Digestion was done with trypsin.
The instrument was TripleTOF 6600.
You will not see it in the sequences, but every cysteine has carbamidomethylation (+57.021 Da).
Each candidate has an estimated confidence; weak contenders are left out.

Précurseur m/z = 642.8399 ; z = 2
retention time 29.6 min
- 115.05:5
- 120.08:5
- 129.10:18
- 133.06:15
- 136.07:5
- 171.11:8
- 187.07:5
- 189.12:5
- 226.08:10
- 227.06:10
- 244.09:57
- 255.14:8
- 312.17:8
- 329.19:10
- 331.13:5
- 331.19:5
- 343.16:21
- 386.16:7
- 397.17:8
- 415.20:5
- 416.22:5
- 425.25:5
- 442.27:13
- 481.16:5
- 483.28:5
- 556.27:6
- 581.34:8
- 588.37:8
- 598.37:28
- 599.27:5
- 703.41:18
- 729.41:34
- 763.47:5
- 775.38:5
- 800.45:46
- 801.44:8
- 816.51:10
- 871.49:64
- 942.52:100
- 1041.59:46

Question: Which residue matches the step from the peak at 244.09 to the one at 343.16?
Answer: Spacing 99.07 -> valine (V), residue mass 99.07.

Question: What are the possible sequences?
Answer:
1) DQVAAAMGVLGPR	99%

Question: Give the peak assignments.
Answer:
y3	329.19
y4	442.27
y6	598.37
y7	729.41
y8	800.45
y9	871.49
y10	942.52
y11	1041.59
b2	244.09
b3	343.16
b6	556.27
y2-NH3	255.14
y3-NH3	312.17
y4-NH3	425.25
y6-NH3	581.34
b2-H2O	226.08
b2-NH3	227.06
b4-NH3	397.17
int(VA)	171.11

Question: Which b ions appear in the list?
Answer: b2, b3 and b6.

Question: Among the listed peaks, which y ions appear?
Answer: y3, y4, y6, y7, y8, y9, y10 and y11.

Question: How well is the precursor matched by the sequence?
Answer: The calculated value is m/z 642.8401, and the resulting error is -0.3 ppm.